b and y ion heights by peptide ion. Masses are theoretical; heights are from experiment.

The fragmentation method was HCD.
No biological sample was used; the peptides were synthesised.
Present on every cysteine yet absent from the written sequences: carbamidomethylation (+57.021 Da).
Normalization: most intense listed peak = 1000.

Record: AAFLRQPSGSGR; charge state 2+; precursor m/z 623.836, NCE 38
143.08[159] = b2
175.12[297] = y1
232.14[61] = y2
290.15[543] = b3
319.17[30] = y3
344.20[12] = b6 2+
376.19[83] = y4
403.23[60] = b4
422.72[60] = y8 2+
463.23[80] = y5
479.26[84] = y9 2+
552.80[74] = y10 2+
559.34[342] = b5
560.28[1000] = y6
588.32[47] = y11 2+
687.39[191] = b6
688.34[458] = y7
844.44[25] = y8
871.48[63] = b8
928.50[88] = b9
957.52[10] = y9
1015.53[61] = b10
1072.55[109] = b11

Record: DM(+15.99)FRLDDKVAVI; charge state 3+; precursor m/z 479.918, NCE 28
132.10[1000] = y1
231.17[148] = y2
263.07[234] = b2
283.62[77] = b4 2+
302.21[10] = y3
340.17[14] = b5 2+
397.68[31] = b6 2+
401.28[6] = y4
410.14[14] = b3
455.19[9] = b7 2+
514.81[95] = y9 2+
519.24[78] = b8 2+
529.37[17] = y5
566.24[76] = b4
568.77[187] = b9 2+
588.34[663] = y10 2+
604.29[509] = b10 2+
644.40[39] = y6
653.83[164] = b11 2+
661.86[32] = y11 2+
679.32[24] = b5
759.42[22] = y7
794.35[50] = b6
872.51[5] = y8
909.38[71] = b7
1037.47[35] = b8
1136.54[16] = b9
1207.58[10] = b10

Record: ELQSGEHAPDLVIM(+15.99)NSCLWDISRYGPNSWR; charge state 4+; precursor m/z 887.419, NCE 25
175.12[136] = y1
243.13[136] = b2
440.21[71] = y7 2+
448.23[71] = y3
532.74[92] = b10 2+
589.28[327] = b11 2+
618.32[239] = y10 2+
638.81[202] = b12 2+
675.83[144] = y11 2+
695.35[116] = b13 2+
716.35[68] = y6
719.99[151] = y17 3+
757.69[239] = y18 3+
768.87[353] = y12 2+
768.87[353] = b14 2+
781.35[93] = b7
825.41[215] = y13 2+
852.38[248] = b8
905.43[478] = y14 2+
948.94[614] = y15 2+
949.44[733] = b9
1005.97[1000] = y16 2+
1005.97[1000] = b18 2+
1035.51[163] = y8
1064.46[342] = b10
1079.48[605] = y17 2+
1136.03[684] = y18 2+
1177.55[586] = b11
1276.62[646] = b12
1389.70[179] = b13

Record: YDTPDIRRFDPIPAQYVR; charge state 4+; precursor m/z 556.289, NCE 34
175.12[346] = y1
219.13[26] = y3 2+
274.19[156] = y2
279.10[339] = b2
283.16[9] = y4 2+
367.20[465] = y6 2+
380.15[95] = b3
427.21[41] = b10 3+
437.25[545] = y3
459.56[67] = b11 3+
509.26[19] = b8 2+
529.60[19] = b13 3+
544.31[344] = y13 3+
565.31[698] = y4
582.65[15] = y14 3+
582.79[20] = b9 2+
592.22[33] = b5
615.00[54] = y15 3+
636.35[498] = y5
640.31[892] = b10 2+
648.69[294] = y16 3+
681.37[84] = y11 2+
687.03[337] = y17 3+
688.83[403] = b11 2+
733.40[1000] = y6
745.38[549] = b12 2+
793.90[13] = b13 2+
829.42[115] = b14 2+
893.45[36] = b15 2+
943.54[793] = y8
1279.61[12] = b10

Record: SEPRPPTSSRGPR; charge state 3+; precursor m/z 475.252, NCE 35
175.12[178] = y1
217.08[316] = b2
329.19[118] = y3
470.23[182] = b9 2+
470.24[182] = b4
477.76[1000] = y9 2+
548.28[92] = b10 2+
576.79[74] = b11 2+
604.34[248] = y11 2+

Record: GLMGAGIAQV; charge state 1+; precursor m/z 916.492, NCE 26
171.11[34] = b2
246.14[233] = y2
317.18[251] = y3
359.17[57] = b4
430.21[383] = b5
430.27[70] = y4
487.23[644] = b6
487.29[134] = y5
600.32[1000] = b7
615.35[372] = y7
671.35[844] = b8
746.39[325] = y8
799.41[536] = b9

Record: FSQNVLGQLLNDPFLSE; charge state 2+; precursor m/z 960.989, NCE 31
148.06[467] = y1
235.09[930] = y2
348.18[280] = y3
363.17[172] = b3
477.21[365] = b4
495.24[72] = y4
576.28[832] = b5
592.30[1000] = y5
689.36[533] = b6
707.32[151] = y6
746.38[144] = b7
874.44[299] = b8
987.53[360] = b9
1047.54[84] = y9
1100.61[147] = b10
1214.65[74] = b11
1232.62[83] = y11
1329.68[285] = b12

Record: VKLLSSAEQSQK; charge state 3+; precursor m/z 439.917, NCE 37
147.11[918] = y1
228.17[262] = b2
275.17[281] = y2
341.25[178] = b3
362.20[1000] = y3
454.34[99] = b4
490.26[513] = y4
522.29[56] = b10 2+
619.30[751] = y5
628.40[110] = b6
690.34[349] = y6
699.44[86] = b7
777.37[144] = y7
864.41[119] = y8

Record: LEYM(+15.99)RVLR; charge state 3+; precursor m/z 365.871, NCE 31
175.12[1000] = y1
243.13[206] = b2
272.19[221] = y4 2+
288.20[305] = y2
345.71[97] = y5 2+
387.27[378] = y3
427.24[769] = y6 2+
491.76[941] = y7 2+
543.37[13] = y4
808.40[51] = b6

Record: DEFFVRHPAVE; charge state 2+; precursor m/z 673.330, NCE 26
148.06[39] = y1
245.08[172] = b2
247.13[123] = y2
318.17[13] = y3
392.15[147] = b3
404.23[16] = y7 2+
415.22[403] = y4
466.22[72] = b7 2+
477.76[76] = y8 2+
514.75[91] = b8 2+
539.21[68] = b4
550.27[1000] = b9 2+
551.30[210] = y9 2+
552.28[53] = y5
599.80[754] = b10 2+
615.82[127] = y10 2+
638.28[22] = b5
708.38[151] = y6
794.38[142] = b6
807.45[131] = y7
931.44[522] = b7
954.52[139] = y8
1099.53[55] = b9
1101.58[53] = y9

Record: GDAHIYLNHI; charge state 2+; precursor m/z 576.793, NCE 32
132.10[62] = y1
173.06[47] = b2
244.09[25] = b3
269.16[722] = y2
381.15[1000] = b4
383.20[319] = y3
455.25[349] = y7 2+
490.77[226] = y8 2+
494.24[753] = b5
496.29[149] = y4
511.25[235] = b9 2+
548.28[35] = y9 2+
657.30[417] = b6
659.35[703] = y5
770.38[362] = b7
772.44[454] = y6
884.43[547] = b8
909.49[64] = y7
980.53[32] = y8
1021.48[48] = b9

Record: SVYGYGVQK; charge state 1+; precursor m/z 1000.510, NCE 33
147.11[74] = y1
187.11[150] = b2
275.17[496] = y2
350.17[91] = b3
374.24[295] = y3
407.19[337] = b4
431.26[1000] = y4
570.26[66] = b5
594.32[475] = y5
627.28[212] = b6
651.35[720] = y6
726.35[116] = b7
814.41[721] = y7
854.40[37] = b8
913.48[39] = y8